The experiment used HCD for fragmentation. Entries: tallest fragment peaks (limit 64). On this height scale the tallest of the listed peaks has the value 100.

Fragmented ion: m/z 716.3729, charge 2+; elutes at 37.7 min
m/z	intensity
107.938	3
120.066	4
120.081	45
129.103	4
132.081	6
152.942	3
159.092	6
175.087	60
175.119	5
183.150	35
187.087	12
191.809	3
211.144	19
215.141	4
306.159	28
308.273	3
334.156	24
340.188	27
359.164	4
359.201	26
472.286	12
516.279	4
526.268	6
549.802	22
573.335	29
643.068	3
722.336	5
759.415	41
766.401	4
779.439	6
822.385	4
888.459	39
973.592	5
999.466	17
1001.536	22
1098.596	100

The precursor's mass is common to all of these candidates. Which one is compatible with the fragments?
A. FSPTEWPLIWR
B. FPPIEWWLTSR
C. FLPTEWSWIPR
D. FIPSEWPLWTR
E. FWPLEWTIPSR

The answer is E.

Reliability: almost certain
Annotated peaks: 120.081 -> imm(F), 159.092 -> imm(W), 175.119 -> y1, 183.150 -> internal-PL-CO, 211.144 -> internal-PL, 215.141 -> internal-TI, 306.159 -> a2, 334.156 -> b2, 340.188 -> internal-PLE, 359.201 -> y3, 472.286 -> y4, 526.268 -> internal-WPLE, 549.802 -> y9^2, 573.335 -> y5, 759.415 -> y6, 888.459 -> y7, 1001.536 -> y8, 1098.596 -> y9